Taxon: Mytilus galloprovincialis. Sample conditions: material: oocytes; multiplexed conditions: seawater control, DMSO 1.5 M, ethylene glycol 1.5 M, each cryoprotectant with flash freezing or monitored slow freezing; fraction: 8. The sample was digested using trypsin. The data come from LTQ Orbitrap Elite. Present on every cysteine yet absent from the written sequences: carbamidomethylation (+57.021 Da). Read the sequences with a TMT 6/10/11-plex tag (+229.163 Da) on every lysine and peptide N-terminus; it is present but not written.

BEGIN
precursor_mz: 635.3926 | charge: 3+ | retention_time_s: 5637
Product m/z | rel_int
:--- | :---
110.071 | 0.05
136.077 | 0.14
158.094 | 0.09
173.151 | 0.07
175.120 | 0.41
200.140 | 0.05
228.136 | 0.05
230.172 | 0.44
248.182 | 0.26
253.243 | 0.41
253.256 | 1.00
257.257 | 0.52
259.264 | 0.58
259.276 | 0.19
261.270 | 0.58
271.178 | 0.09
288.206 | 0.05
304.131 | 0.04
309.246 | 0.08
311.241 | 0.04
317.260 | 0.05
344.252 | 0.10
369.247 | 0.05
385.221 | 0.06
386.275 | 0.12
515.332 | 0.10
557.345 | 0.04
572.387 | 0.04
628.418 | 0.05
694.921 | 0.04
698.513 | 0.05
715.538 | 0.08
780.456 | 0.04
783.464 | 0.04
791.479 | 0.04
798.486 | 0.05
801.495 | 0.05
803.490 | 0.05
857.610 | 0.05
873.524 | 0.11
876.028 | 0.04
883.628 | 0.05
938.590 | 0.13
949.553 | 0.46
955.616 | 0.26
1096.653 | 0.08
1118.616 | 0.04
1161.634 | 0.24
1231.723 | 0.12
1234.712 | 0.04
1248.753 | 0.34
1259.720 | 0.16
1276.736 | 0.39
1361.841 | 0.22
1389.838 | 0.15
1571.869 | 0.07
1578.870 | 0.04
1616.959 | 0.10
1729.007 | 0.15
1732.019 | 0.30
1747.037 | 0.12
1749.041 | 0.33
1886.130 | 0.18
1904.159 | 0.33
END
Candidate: RKPDGTYIINLR - almost certain
Mods: only the fixed ones
Theoretical neutral mass: 1903.1409 Da
Precursor mass error: +7.9 ppm
Source protein: Small ribosomal subunit protein uS2 (MGAL_10B014739, A0A8B6EKC0)
Location: 41-52
Observed mass: 1903.156 Da
Matched peaks:
m/z 175.120: y1
m/z 288.206: y2
m/z 515.332: y4
m/z 628.418: y5
m/z 791.479: y6
m/z 949.553: y8
m/z 1161.634: y10
m/z 386.275: b1
m/z 955.616: b4
m/z 557.345: b6++
m/z 1276.736: b7
m/z 1389.838: b8
m/z 1616.959: b10
m/z 158.094: y1-NH3
m/z 271.178: y2-NH3
m/z 385.221: y3-NH3
m/z 938.590: b4-NH3
m/z 1096.653: b6-NH3
m/z 1259.720: b7-NH3
m/z 715.538: a2
m/z 1248.753: a7
m/z 1361.841: a8
m/z 1904.159: precursor
m/z 136.077: imm(Y)
m/z 230.172: whole tag